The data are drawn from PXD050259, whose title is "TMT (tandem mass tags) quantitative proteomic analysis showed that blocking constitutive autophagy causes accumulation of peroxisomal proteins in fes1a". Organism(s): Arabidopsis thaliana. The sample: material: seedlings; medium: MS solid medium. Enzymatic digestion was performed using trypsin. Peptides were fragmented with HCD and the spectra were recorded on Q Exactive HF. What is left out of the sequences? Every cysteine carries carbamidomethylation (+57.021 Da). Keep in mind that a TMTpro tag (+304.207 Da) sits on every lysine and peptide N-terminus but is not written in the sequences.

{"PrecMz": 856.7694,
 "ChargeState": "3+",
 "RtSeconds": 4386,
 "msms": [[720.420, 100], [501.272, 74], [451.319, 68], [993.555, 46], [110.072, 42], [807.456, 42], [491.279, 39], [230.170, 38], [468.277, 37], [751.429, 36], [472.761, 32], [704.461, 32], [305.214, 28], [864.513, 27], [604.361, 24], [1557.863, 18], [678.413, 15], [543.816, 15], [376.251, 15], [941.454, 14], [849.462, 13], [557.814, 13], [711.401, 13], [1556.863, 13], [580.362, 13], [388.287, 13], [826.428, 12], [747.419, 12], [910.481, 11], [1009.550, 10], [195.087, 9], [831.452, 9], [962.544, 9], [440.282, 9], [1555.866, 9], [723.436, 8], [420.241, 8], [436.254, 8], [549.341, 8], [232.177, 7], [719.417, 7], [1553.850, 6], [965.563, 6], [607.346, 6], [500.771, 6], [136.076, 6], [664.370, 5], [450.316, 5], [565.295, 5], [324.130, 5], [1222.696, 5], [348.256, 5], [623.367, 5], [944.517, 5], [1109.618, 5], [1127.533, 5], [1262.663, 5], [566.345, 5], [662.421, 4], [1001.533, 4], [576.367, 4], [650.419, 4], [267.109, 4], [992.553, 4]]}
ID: YPIEHGIVNNWDDMEK (prob. 0.99)
PTMs: only the fixed ones
Mass error: -4.4 ppm
Share of listed intensity explained: 42%
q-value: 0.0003
Precursor neutral mass: 2567.286 Da
Fragment annotation:
110.072	immonium H
136.076	immonium Y
305.214	tag ion
324.130	internal-EHG
440.282	a1
451.319	y1
468.277	b1
472.761	b5 2+
501.272	b6 2+
557.814	b7 2+
580.362	y2
607.346	b8 2+
650.419	a3
664.370	b9 2+
678.413	b3
711.401	y3
807.456	b4
826.428	y4
941.454	y5
944.517	b5
1001.533	b6
1127.533	y6
Apparently also in the isolation window: ADLFLEPGDK [z=2] - b2 491.279, y2 566.345, b3 604.361, y3 623.367, y4 720.420, b4 751.429, y5 849.462, b5 864.513, y6 962.544, b6 993.555, y7 1109.618, y8 1222.696, b9 1262.663